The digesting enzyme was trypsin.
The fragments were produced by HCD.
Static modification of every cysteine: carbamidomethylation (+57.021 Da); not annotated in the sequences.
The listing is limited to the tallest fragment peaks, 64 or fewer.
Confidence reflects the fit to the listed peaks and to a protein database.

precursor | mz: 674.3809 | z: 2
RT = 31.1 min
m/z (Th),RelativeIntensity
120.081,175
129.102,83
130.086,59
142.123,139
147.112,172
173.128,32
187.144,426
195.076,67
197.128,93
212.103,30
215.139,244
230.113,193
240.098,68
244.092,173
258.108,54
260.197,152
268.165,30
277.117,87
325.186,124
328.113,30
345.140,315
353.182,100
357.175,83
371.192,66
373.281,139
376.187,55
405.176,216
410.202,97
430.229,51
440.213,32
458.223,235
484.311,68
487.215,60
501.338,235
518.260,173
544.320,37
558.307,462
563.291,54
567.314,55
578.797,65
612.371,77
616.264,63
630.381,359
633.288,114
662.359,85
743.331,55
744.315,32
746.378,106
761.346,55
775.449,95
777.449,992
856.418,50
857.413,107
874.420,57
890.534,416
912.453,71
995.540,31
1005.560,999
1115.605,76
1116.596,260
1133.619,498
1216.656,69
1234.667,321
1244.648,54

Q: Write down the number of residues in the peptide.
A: 11 residues in total.

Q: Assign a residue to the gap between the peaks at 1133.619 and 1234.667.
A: The residue mass of threonine (T) is 101.048, which matches the gap of 101.048.

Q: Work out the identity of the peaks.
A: immonium F = 120.08, y(1)-H2O = 129.10, y(1)-NH3 = 130.09, y(1) = 147.11, a(2) = 187.14, b(2)-H2O = 197.13, internal TQ-H2O = 212.10, b(2) = 215.14, internal TQ = 230.11, internal QD = 244.09, internal Q[Deamidated]Q = 258.11, y(2) = 260.20, internal FQ[Deamidated] = 277.12, b(3)-H2O = 325.19, internal TQD = 345.14, internal QDI = 357.18, internal Q[Deamidated]QL = 371.19, y(3) = 373.28, internal DIF = 376.19, internal FQ[Deamidated]Q = 405.18, a(4) = 430.23, b(4)-H2O = 440.21, b(4) = 458.22, y(4)-NH3 = 484.31, y(4) = 501.34, internal IFQ[Deamidated]Q = 518.26, y(9)-H2O^2 = 558.31, y(9)^2 = 567.31, y(5) = 630.38, y(6) = 777.45, y(7) = 890.53, y(8) = 1005.56, y(9)-H2O = 1115.61, y(9)-NH3 = 1116.60, y(9) = 1133.62, y(10)-H2O = 1216.66, y(10) = 1234.67

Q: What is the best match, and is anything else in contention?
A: ITQDIFQ[Deamidated]QLLK
Probability correct: 99%

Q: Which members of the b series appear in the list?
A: b2 and b4.